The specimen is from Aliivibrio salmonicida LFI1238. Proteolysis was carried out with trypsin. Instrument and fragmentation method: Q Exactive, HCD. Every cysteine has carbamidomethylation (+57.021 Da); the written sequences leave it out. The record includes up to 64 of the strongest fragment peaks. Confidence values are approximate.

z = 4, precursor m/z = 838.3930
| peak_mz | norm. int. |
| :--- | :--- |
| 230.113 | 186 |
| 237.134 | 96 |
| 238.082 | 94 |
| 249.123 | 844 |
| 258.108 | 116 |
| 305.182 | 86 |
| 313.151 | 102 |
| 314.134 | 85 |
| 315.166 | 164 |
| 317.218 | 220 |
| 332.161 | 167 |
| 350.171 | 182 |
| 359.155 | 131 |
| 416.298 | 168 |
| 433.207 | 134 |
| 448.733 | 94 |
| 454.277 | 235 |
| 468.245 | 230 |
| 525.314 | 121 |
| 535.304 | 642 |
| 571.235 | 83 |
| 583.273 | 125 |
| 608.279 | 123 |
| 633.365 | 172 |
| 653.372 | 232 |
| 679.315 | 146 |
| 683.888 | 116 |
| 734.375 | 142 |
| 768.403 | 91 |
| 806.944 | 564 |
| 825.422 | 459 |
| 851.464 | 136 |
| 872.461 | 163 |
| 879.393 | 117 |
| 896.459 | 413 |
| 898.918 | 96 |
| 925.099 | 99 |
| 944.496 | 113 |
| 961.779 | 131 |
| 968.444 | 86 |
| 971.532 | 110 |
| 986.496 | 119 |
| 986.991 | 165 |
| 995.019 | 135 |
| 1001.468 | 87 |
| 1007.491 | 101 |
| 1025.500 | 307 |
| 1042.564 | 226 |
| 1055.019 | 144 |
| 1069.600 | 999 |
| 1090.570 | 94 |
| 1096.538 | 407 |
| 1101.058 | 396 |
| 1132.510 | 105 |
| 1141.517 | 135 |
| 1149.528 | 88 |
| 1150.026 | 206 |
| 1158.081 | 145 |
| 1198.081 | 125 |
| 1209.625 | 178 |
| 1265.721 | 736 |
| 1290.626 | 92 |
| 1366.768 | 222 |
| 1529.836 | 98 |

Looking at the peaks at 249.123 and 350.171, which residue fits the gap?
The distance between the peaks is 101.048, which fits the residue mass of threonine (T), 101.048.

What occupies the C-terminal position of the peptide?
Lysine (K).

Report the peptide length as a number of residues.
It has 30 residues.

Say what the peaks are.
317.218: y3; 454.277: y4; 525.314: y5; 653.372: y6; 768.403: y7; 825.422: y8; 896.459: y9; 448.733: y9²⁺; 1025.500: y10; 1096.538: y11; 1209.625: y12; 986.496: y18²⁺; 1055.019: y19²⁺; 1198.081: y22²⁺; 249.123: b2; 350.171: b3; 1007.491: y10-H2O; 332.161: b3-H2O; 433.207: b4-H2O; 258.108: internal EAG; 359.155: internal TQE; 986.991: y18²⁺+i

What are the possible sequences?
TFTTQETM[+15.9949]TNAHSARDWFLAEAGDQAHVAK
Posterior probability: 99%

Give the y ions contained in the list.
y3, y4, y5, y6, y7, y8, y9, y10, y11, y12, y18, y19 and y22.